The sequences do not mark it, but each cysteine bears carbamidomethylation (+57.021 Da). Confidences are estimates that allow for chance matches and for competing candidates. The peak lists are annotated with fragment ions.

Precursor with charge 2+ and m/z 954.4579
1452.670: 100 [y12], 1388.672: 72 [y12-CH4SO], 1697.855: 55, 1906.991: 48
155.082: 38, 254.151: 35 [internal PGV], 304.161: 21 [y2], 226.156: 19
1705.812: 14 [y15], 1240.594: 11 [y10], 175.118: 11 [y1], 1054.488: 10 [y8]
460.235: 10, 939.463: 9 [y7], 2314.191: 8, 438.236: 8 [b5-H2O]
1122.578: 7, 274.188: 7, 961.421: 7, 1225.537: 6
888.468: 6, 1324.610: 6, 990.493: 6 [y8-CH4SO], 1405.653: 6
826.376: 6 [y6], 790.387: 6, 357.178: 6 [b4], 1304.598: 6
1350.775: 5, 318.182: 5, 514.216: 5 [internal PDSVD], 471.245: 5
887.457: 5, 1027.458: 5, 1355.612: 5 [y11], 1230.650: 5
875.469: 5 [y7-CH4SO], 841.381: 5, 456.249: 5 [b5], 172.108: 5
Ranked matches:
#1 TTPGVPDSVDIM[+15.9949]FLDER (99%)
Mods: oxidation on M12
Theoretical neutral mass: 1906.8982 Da
Bond coverage: 10 of 16
From protein: D-glycero-alpha-D-manno-heptose 1-phosphate guanylyltransferase (hddC2, A0ABY3ZGF4)
Residues: 475-491
Residues whose order the peaks leave open: P3-G4, S8-V9, M12-D15

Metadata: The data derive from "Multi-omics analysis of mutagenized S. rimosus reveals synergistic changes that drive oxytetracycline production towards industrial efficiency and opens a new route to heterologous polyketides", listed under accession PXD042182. Biological source: Streptomyces rimosus subsp. rimosus. Peptides were generated by digestion with trypsin. Instrument | Q Exactive HF. Charge deconvolution was applied to those fragments whose charge was readable.